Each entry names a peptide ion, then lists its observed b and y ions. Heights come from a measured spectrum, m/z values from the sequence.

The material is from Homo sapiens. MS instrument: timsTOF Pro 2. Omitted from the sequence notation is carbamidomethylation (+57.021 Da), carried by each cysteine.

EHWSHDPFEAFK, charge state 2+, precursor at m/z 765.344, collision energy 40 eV
1) {267.109, 39} b2
2) {294.181, 61} y2
3) {365.218, 76} y3
4) {453.188, 41} b3
5) {494.261, 58} y4
6) {738.382, 100} y6
7) {792.306, 22} b6
8) {853.409, 67} y7
9) {1077.500, 30} y9
10) {1236.507, 49} b10
11) {1263.579, 12} y10

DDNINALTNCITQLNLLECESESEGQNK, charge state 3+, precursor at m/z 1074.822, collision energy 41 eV
1) {261.156, 70} y2
2) {446.236, 24} y4
3) {458.188, 49} b4
4) {572.231, 53} b5
5) {575.278, 56} y5
6) {643.268, 53} b6
7) {648.754, 100} y11++
8) {662.310, 39} y6
9) {705.296, 59} y12++
10) {756.352, 51} b7
11) {761.838, 57} y13++
12) {791.353, 95} y7
13) {818.860, 52} y14++
14) {857.400, 49} b8
15) {875.402, 56} y15++
16) {878.385, 64} y8
17) {939.431, 69} y16++
18) {971.443, 78} b9
19) {989.955, 57} y17++
20) {1007.428, 46} y9
21) {1046.497, 66} y18++
22) {1126.512, 43} y19++
23) {1131.474, 44} b10
24) {1167.458, 39} y10
25) {1183.534, 37} y20++
26) {1234.057, 80} y21++
27) {1244.558, 59} b11
28) {1290.599, 44} y22++
29) {1296.501, 13} y11
30) {1345.605, 7} b12
31) {1409.585, 56} y12
32) {1473.664, 28} b13
33) {1636.712, 44} y14

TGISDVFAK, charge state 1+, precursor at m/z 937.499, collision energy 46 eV
1) {365.218, 74} y3
2) {464.287, 61} y4
3) {474.219, 68} b5
4) {573.288, 39} b6
5) {666.346, 89} y6
6) {720.356, 100} b7
7) {791.393, 71} b8

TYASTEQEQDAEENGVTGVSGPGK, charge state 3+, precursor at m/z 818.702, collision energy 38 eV
1) {445.241, 46} y5
2) {601.330, 47} y7
3) {653.278, 100} b6
4) {702.378, 55} y8
5) {801.446, 50} y9
6) {858.468, 58} y10
7) {972.511, 49} y11
8) {1301.633, 22} y14
9) {1653.651, 13} b15

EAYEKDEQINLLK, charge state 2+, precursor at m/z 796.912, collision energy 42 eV
1) {364.150, 72} b3
2) {373.281, 48} y3
3) {487.324, 66} y4
4) {600.408, 55} y5
5) {621.288, 53} b5
6) {728.466, 100} y6
7) {736.315, 77} b6
8) {857.509, 72} y7
9) {865.357, 55} b7
10) {972.536, 39} y8
11) {993.416, 97} b8
12) {1100.631, 40} y9
13) {1106.500, 92} b9

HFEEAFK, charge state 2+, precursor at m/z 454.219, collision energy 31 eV
1) {285.135, 100} b2
2) {365.218, 56} y3
3) {414.177, 79} b3
4) {494.261, 46} y4
5) {543.220, 90} b4
6) {614.257, 80} b5
7) {623.304, 63} y5
8) {770.372, 75} y6

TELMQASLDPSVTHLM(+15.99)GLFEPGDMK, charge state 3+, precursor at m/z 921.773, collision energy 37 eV
1) {344.182, 53} b3
2) {412.186, 100} y7++
3) {674.318, 69} b6
4) {755.864, 71} b14++
5) {887.929, 54} y16++
6) {936.450, 42} y8
7) {945.442, 49} y17++
8) {989.461, 32} b9
9) {993.471, 49} y9
10) {1001.984, 57} y18++
11) {1045.500, 54} y19++
12) {1081.019, 66} y20++
13) {1140.506, 62} y10
14) {1145.048, 75} y21++
15) {1267.110, 29} y23++

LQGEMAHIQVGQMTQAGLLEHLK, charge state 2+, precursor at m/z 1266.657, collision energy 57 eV
1) {397.256, 29} y3
2) {526.298, 100} y4
3) {630.292, 62} b6
4) {752.466, 40} y6
5) {767.350, 58} b7
6) {809.488, 65} y7
7) {880.435, 74} b8
8) {880.525, 62} y8
9) {1008.493, 62} b9
10) {1423.682, 82} b13